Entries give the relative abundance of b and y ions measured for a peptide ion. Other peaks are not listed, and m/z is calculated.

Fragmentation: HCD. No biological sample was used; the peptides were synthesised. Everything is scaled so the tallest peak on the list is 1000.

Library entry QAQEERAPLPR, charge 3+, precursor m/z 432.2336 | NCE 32
136.589  6 y2++
175.119  183 y1
200.103  106 b2
241.658  107 y4++
272.172  389 y2
355.227  321 y6++
385.256  96 y3
419.748  987 y7++
482.309  669 y4
484.270  914 y8++
548.299  1000 y9++
553.346  265 y5
560.791  9 b10++
583.817  525 y10++

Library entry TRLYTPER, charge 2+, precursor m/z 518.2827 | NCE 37
175.119  1000 y1
258.156  208 b2
304.162  11 y2
318.179  24 b5++
371.240  51 b3
401.214  258 y3
467.759  114 y7++
502.262  246 y4
534.303  126 b4
635.351  418 b5
665.325  452 y5
732.404  20 b6
778.409  730 y6
861.446  330 b7

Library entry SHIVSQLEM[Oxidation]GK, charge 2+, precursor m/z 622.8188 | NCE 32
147.113  19 y1
204.134  44 y2
225.098  1000 b2
338.182  531 b3
351.170  99 y3
437.251  94 b4
480.212  62 y4
524.283  20 b5
579.303  86 y10++
593.296  49 y5
652.341  25 b6
721.355  29 y6
765.425  28 b7
808.387  246 y7
894.468  34 b8
907.455  373 y8
1020.539  307 y9
1041.503  7 b9

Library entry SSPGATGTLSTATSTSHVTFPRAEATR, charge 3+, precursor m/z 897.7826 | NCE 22
175.071  48 b2
329.146  30 b4
400.183  184 b5
400.722  27 y7++
501.230  124 b6
524.780  32 y9++
659.299  43 b8
736.884  44 y13++
772.384  144 b9
780.400  107 y14++
830.924  239 y15++
859.416  34 b10
866.442  324 y16++
916.966  380 y17++
960.482  1000 y18++
1017.024  459 y19++
1067.548  226 y20++
1096.059  811 y21++
1146.583  907 y22++
1182.101  110 y23++
1210.612  220 y24++
1259.138  385 y25++

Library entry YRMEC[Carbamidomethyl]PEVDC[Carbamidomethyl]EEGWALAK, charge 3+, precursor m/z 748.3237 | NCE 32
147.113  359 y1
218.150  315 y2
320.172  87 b2
331.234  175 y3
370.646  135 b5++
402.271  275 y4
419.173  62 b6++
451.212  49 b3
483.694  133 b7++
532.247  73 y9++
580.255  387 b4
588.350  66 y5
645.372  420 y6
740.285  1000 b5
774.414  333 y7
903.457  263 y8
966.381  831 b7
1063.488  179 y9
1065.449  229 b8
1178.515  411 y10
1180.476  280 b9
1277.583  162 y11
1406.626  40 y12

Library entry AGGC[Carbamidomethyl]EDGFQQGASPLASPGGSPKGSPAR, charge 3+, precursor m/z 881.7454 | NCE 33
129.066  101 b2
175.119  102 y1
186.087  79 b3
343.209  120 y3
346.118  31 b4
356.709  71 y7++
430.241  36 y4
457.246  67 y10++
487.262  159 y5
505.773  644 y11++
549.289  289 y12++
584.807  119 y13++
590.188  41 b6
615.357  40 y6
689.875  344 y15++
712.410  276 y7
733.392  159 y16++
797.421  131 y18++
799.442  51 y8
856.464  50 y9
861.450  83 y19++
913.485  126 y10
922.336  85 b9
1010.538  1000 y11
1050.395  38 b10
1097.570  383 y12
1168.607  217 y13
1265.485  51 b13
1281.691  52 y14
1378.744  195 y15
1465.776  71 y16

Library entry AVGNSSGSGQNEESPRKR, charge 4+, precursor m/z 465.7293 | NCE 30
171.113  309 b2
175.119  187 y1
451.246  360 y7++
508.268  963 y8++
572.297  191 y9++
600.808  406 y10++
644.324  414 y11++
672.834  1000 y12++
716.350  329 y13++
759.866  288 y14++